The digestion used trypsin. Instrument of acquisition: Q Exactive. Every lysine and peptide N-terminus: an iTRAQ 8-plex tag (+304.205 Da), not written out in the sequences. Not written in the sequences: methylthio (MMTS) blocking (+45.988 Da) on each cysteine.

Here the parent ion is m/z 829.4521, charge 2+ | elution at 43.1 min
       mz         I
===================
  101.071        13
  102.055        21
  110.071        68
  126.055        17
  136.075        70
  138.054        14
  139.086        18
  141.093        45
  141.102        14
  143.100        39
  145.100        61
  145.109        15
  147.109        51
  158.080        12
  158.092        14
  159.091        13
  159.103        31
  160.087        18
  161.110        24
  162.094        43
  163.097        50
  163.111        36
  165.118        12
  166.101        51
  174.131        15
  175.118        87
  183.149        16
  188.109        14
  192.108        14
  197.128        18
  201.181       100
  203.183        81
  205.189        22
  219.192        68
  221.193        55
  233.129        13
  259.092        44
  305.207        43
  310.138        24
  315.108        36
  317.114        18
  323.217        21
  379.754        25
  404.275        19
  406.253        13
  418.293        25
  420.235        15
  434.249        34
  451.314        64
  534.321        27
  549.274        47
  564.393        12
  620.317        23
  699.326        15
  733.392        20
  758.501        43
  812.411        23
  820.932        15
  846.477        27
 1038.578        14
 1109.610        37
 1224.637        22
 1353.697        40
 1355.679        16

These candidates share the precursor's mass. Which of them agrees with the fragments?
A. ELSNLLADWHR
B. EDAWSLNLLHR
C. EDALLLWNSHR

C
Matches among the b and y ions: 3 for A, 7 for B and 11 for C.

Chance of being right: 99%
Fragment ions: {"Imm-E": 102.055, "Imm-H": 110.071, "y1-NH3": 158.092, "Imm-W": 159.091, "y1": 175.118, "a1": 406.253, "b1": 434.249, "b2": 549.274, "b3": 620.317, "y5": 699.326, "b4": 733.392, "y6": 812.411, "prec-NH3^2": 820.932, "b5": 846.477, "y8": 1038.578, "y9": 1109.610, "y10": 1224.637}